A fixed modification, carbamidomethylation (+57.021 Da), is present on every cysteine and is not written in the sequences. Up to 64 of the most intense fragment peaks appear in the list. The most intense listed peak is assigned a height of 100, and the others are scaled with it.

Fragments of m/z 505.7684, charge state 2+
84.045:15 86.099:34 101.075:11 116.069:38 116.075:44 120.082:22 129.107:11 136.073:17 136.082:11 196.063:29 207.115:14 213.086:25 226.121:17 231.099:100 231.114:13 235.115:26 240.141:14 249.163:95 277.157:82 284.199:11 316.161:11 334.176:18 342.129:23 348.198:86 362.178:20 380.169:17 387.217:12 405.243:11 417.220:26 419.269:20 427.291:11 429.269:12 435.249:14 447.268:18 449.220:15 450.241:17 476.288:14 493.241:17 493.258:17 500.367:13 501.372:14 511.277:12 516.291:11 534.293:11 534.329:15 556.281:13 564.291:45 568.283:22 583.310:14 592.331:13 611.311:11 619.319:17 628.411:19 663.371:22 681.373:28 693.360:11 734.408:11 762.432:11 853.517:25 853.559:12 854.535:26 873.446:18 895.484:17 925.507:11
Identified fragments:
116.07  y1
231.10  y2
277.16  b2
348.20  b3
447.27  b4
534.29  b5
681.37  b6
213.09  y2-H2O
516.29  b5-H2O
762.43  b7-H2O
249.16  a2
419.27  a4
284.20  internal IAV
334.18  internal VSF
86.10  imm. L/I
120.08  imm. F
Interpretation: YIAVSFVDP, probability 99%
Modified residues: none
Chemical formula: C49H71N9O14
Precursor error: +10.1 ppm
Explained intensity: 43%
Backbone bonds with an ion: 7 of 8
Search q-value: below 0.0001
Neutral mass: 1009.522 Da
Residues the ladder does not order: Y1-I2

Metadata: The sample was prepared from Homo sapiens. Human dermal fibroblast proteome digested, analysed without prefractionation on a two-meter-long monolithic silica C18 capillary column coupled to a TripleTOF 5600; searched with ProteinPilot, X!Tandem and Comet at 1% FDR. Proteolysis was carried out with trypsin. What were the spectra measured on? TripleTOF 5600.